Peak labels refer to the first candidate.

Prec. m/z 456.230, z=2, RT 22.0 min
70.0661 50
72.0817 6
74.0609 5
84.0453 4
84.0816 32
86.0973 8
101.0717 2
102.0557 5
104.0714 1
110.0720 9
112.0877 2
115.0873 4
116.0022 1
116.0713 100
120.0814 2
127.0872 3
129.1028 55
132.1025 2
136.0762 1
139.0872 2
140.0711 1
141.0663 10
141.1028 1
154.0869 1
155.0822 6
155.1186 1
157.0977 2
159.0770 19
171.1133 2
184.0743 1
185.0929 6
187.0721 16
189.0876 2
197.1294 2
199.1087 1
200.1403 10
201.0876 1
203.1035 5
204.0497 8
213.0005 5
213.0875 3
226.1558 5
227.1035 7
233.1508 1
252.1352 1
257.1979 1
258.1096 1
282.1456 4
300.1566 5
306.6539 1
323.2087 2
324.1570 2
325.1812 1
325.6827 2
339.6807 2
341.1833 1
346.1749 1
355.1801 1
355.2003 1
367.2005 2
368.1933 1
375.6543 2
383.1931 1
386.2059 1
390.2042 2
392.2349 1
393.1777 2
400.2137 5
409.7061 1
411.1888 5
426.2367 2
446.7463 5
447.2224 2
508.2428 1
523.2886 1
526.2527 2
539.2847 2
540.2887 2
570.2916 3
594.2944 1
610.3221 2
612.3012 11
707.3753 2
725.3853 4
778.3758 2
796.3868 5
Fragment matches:
  116.0713 y1
  70.0661 immonium P
  84.0816 immonium K-NH3
  159.0770 a2
  187.0721 b2
  612.3012 b6
  200.1403 int. AK
  227.1035 int. PE
  185.0929 y2-H2O
  203.1035 y2
  300.1566 y3
  226.1558 int. KP
  102.0557 immonium E
  796.3868 b8
  411.1888 y4-H2O
  84.0453 immonium E-H2O
  282.1456 y3-H2O
  725.3853 y7
  526.2527 y5
  426.2367 int. EAKP
  707.3753 y7-H2O
  778.3758 b8-H2O
  447.2224 precursor-H2O²⁺
  324.1570 int. PEP
  355.1801 b7²⁺
  258.1096 b3
  355.2003 int. KPE
  368.1933 b4-H2O
  201.0876 int. EA
  386.2059 b4
  594.2944 b6-H2O
  508.2428 y5-H2O
  306.6539 b6²⁺
  199.1087 int. PE-CO
  346.1749 b7-H2O²⁺
Likeliest peptide: GEAKPEPSP
Posterior probability: 99%
Modifications: none | Molecular formula: C39H62N10O15 | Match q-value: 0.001 | From protein: DNA (cytosine-5)-methyltransferase 1 (DNMT1, P26358) | Species: Homo sapiens | Observed mass: 910.445 Da

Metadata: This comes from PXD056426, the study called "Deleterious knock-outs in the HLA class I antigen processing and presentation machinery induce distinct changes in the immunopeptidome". The biological material was derived from Homo sapiens. Sample conditions: strain: HAP1; material: cultured cells; extract: HLA class I immunopeptides (W6/32 immunoprecipitation). These peptides were analyzed without prior protease digestion. The measurements used Q Exactive HF as the mass spectrometer and HCD for fragmentation.